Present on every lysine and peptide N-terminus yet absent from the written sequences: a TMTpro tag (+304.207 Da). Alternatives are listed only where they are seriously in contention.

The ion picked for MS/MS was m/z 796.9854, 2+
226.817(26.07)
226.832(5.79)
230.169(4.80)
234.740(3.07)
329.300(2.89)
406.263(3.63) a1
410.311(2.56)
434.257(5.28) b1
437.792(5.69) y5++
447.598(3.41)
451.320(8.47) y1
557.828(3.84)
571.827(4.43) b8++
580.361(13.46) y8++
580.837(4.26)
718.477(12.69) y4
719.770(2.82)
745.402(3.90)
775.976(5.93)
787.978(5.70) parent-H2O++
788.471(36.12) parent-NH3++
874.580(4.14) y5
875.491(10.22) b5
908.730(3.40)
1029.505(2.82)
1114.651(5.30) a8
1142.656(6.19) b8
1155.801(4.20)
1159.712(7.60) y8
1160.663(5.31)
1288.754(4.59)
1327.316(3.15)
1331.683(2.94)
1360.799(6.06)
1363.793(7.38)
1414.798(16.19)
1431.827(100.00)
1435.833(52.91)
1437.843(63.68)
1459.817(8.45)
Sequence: EVGERPAVK
Estimated probability: 0.90
Also possible: none
Precursor mass error: +1.2 ppm; Bonds covered: 4 of 8; Measured neutral mass: 1591.956 Da; Order taken from the database: V2-E4, P6-V8

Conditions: The protease used was trypsin. Spectrometer: Orbitrap Fusion Lumos.